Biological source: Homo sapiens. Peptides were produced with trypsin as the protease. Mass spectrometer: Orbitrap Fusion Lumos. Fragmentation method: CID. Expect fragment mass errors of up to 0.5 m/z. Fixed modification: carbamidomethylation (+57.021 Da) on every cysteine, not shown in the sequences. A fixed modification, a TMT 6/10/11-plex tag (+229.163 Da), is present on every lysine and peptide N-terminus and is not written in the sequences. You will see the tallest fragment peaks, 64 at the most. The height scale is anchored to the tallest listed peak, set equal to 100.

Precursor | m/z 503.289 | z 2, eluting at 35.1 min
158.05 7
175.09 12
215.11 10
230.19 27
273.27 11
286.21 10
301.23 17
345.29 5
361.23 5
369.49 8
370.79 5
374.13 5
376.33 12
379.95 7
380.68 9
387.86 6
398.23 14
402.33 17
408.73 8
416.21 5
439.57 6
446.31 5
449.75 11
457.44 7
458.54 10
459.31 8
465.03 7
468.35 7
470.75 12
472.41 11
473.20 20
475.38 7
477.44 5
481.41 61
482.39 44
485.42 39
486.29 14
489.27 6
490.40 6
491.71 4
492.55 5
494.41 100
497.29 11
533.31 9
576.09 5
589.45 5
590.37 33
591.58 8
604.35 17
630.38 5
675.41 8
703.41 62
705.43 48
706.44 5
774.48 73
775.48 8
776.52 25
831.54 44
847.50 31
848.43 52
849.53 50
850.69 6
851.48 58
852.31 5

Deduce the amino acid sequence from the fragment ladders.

Neutral mass 1004.563 Da (precursor m/z 503.289, 2+).

y series from the C-terminal end, starting value H2O + H+ (19.018):
y1 175.09: +156.07 = R
y? 416.21: +241.12 = maybe L/I + Q; order not shown
y? 473.20: +56.99 = G
y? 604.35: +131.15 = M
y? 705.43: +101.08 = T
Beyond the last y ion, up to the whole peptide (MH+): 300.14 = A with the terminal +229.16

Take a proton (1.007) as the start and read the b series from the N-terminus:
b1 301.23: +300.22 = A with the terminal +229.16
b2 402.33: +101.10 = T
b3 533.31: +130.98 = M
b4 590.37: +57.06 = G
b5 703.41: +113.04 = L/I
b6 774.48: +71.07 = A
b7 831.54: +57.06 = G
Last b -> MH+ - H2O (whole peptide): 156.02 = R

Sequence matched: ATMGLAGR (theoretical mass 1004.564 Da). Telling L from I takes more than these masses.

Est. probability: 0.99
Identified fragments:
  158.05 y1-NH3
  175.09 y1
  215.11 y2-NH3
  273.27 a1
  286.21 y3-NH3
  301.23 b1
  398.23 y4-H2O
  402.33 b2
  416.21 y4
  473.20 y5
  494.41 precursor-H2O^2+
  533.31 b3
  590.37 b4
  604.35 y6
  675.41 a5
  703.41 b5
  705.43 y7
  706.44 y7 iso1
  774.48 b6
  775.48 b6 iso1
  831.54 b7